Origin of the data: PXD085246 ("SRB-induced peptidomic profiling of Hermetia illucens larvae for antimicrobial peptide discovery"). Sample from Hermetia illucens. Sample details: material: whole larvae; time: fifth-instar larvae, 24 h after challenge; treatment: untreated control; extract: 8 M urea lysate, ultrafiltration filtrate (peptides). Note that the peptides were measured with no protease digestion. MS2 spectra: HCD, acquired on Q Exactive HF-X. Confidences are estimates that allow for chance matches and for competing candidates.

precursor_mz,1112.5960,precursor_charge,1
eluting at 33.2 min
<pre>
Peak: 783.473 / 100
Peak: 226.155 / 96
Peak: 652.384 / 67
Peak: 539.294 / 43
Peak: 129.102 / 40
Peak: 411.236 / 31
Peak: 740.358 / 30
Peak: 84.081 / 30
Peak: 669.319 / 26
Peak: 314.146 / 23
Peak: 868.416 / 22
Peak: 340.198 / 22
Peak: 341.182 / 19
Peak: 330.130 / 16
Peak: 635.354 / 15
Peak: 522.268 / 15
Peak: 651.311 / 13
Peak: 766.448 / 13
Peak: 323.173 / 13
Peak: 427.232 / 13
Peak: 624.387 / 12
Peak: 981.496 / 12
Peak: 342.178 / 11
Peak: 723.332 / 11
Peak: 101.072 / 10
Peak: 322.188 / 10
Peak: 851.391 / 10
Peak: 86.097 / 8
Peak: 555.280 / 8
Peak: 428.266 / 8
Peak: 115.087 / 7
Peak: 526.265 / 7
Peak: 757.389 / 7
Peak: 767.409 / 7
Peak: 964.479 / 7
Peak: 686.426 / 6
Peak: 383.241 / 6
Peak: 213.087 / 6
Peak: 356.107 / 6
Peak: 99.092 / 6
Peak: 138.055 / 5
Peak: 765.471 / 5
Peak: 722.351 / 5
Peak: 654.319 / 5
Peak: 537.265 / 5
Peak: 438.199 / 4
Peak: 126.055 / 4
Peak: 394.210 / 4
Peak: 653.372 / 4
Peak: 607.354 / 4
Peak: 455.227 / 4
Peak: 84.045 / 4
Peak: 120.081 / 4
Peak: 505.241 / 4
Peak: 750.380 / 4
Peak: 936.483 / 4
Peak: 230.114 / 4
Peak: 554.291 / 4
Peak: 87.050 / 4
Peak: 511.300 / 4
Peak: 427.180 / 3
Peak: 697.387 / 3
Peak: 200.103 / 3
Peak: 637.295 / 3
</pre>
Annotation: imm. Q-NH3 = 84.045 | imm. K-NH3 = 84.081 | imm. L/I = 86.097 | imm. Q = 101.072 | NAQ internal = 314.146 | b3 = 330.130 | PKN internal = 340.198 | DPK internal = 341.182 | PKNA internal = 411.236 | b4 = 427.180 | NAQI internal = 427.232 | DPKN internal = 455.227 | b5-H2O = 537.265 | PKNAQ internal = 539.294 | b5 = 555.280 | b6-H2O = 651.311 | b6 = 669.319 | y6 = 686.426 | b7-H2O = 722.351 | b7-NH3 = 723.332 | b7 = 740.358 | y7-NH3 = 766.448 | y7 = 783.473 | b8-NH3 = 851.391 | b8 = 868.416 | b9-NH3 = 964.479 | b9 = 981.496
Rank 1: VDDPKNAQIL
Certainty: 99%
Alternatives: n/a
Modified residues: none; Calculated monoisotopic mass: 1111.5873 Da; Mass error: +1.2 ppm; Backbone bonds with an ion: 7 of 9; Source protein: Uncharacterized protein (HERILL_LOCUS6159, A0A7R8UM20); Residues: 19-28; Species: Hermetia illucens; Precursor neutral mass: 1111.589 Da